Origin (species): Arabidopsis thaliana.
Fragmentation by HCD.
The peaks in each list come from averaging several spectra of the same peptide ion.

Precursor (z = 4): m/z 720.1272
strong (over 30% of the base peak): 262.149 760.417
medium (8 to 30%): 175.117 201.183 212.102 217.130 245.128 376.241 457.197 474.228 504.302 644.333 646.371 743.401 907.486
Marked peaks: 175.117 [y1] | 262.149 [y2] | 474.228 [y4] | 644.333 [y6] | 743.401 [y7] | 376.241 [b1] | 504.302 [b2] | 646.371 [b4] | 760.417 [b5] | 907.486 [b6] | 245.128 [y2-NH3] | 457.197 [y4-NH3] | 212.102 [internal PN]
Proposed peptide: (+304.21)-AQAANFPFC(+57.02)TIEPNVGIVAVPDSR
Probability correct: 90%
Matched intensity: 92%